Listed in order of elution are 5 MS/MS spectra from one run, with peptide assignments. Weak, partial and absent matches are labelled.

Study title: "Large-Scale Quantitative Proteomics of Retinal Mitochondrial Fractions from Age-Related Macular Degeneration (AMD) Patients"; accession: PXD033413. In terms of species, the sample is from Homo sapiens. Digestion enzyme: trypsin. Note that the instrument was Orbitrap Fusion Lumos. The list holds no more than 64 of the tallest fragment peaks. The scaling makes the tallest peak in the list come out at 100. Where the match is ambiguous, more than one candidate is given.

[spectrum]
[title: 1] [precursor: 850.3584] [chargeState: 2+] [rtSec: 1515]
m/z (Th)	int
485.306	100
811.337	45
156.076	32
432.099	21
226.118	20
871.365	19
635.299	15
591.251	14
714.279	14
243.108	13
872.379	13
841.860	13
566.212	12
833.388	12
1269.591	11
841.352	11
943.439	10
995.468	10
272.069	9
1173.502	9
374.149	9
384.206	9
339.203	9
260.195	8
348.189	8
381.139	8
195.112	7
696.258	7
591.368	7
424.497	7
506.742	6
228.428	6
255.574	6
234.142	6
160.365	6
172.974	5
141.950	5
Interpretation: EPGDQGPAHPPGADMSH
Assignment confidence: very likely, 90%
Explained intensity: 39%
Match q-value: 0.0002
Source protein: Small ribosomal subunit protein uS2m (MRPS2, Q9Y399)
Residues: 278-294
Organism: Homo sapiens
Cleavage: one end was not made by the enzyme
Explained peaks: {"y1": 156.08, "GPA internal": 226.12, "y2": 243.11, "y3": 374.15, "b4-H2O": 381.14, "b6-H2O": 566.21, "y7": 714.28, "y8": 811.34, "parent-H2O²⁺": 841.35, "parent-H2O²⁺ 13C": 841.86, "b9-H2O": 871.37, "y12": 1173.50}

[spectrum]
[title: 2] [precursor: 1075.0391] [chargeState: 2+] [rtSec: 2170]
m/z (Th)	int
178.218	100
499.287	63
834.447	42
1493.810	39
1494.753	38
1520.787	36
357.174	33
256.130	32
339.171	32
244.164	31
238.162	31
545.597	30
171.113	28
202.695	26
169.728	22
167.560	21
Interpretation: TPGTPGTPSYPRTPHTPGTPK at M+2
Assignment confidence: very likely, 85%
Explained intensity: 43%
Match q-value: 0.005
Source protein: Microtubule-associated protein 2 (MAP2, P11137)
Residues: 1613-1633
Organism: Homo sapiens
Explained peaks: {"a2": 171.11, "y2": 244.16, "b3": 256.13, "b4-H2O": 339.17, "b4": 357.17, "y5": 499.29, "y8": 834.45}

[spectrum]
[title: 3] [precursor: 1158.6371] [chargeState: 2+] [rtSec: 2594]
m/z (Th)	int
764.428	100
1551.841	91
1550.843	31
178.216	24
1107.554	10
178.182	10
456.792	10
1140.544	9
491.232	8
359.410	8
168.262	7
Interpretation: not identified

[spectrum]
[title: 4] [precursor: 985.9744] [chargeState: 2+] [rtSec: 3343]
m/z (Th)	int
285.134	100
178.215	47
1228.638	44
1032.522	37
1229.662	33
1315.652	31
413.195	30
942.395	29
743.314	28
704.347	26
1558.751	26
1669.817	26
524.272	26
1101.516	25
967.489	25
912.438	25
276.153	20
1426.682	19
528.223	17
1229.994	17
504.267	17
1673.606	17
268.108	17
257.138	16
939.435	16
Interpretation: FHQDQSPVGGLTAEDIEK
Assignment confidence: near certain, 99%
Explained intensity: 67%
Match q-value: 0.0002
Source protein: Atypical kinase COQ8A, mitochondrial (COQ8A, Q8NI60)
Residues: 163-180
Organism: Homo sapiens
Cleavage: one end was not made by the enzyme
Explained peaks: {"a2": 257.14, "y2": 276.15, "b2": 285.13, "b3": 413.20, "y4": 504.27, "b4": 528.22, "y6": 704.35, "b6": 743.31, "y17²⁺": 912.44, "b8": 939.44, "y10": 1032.52, "y12": 1228.64, "y13": 1315.65, "y14-NH3": 1426.68, "y15": 1558.75, "y16-NH3": 1669.82}

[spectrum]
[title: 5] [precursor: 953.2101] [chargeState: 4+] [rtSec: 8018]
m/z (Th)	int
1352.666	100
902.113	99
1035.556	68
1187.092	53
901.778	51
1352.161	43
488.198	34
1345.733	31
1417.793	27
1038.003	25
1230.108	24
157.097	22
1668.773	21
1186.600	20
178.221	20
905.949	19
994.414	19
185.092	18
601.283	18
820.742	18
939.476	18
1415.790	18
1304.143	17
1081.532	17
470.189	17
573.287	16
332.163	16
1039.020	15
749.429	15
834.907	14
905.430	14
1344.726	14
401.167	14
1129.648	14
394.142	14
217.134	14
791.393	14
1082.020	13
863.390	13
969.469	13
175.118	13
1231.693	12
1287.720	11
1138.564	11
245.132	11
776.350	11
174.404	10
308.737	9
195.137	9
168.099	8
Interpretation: SPSTDIFDMIPFSPISHQSSMPTRN[Deamidated]GTQPPPVPSR
Assignment confidence: very likely, 85%
Explained intensity: 69%
Source protein: PTB domain-containing engulfment adapter protein 1 (GULP1, Q9UBP9)
Residues: 211-245
Organism: Homo sapiens
Explained peaks: {"a2": 157.10, "y1": 175.12, "b2": 185.09, "MI internal": 245.13, "PFS internal": 332.16, "FDM internal": 394.14, "PSTD internal": 401.17, "b5-H2O": 470.19, "b5": 488.20, "a6": 573.29, "b6": 601.28, "y7": 749.43, "y22³⁺": 791.39, "b8": 863.39, "y25³⁺": 901.78, "y25³⁺ 13C": 902.11, "y26³⁺": 939.48, "y18²⁺": 969.47, "b9": 994.41, "y10": 1035.56, "y19²⁺": 1038.00, "y20²⁺": 1081.53, "y22²⁺": 1186.60, "y22²⁺ 13C": 1187.09, "y23²⁺": 1230.11, "y25²⁺": 1352.16, "y25²⁺ 13C": 1352.67}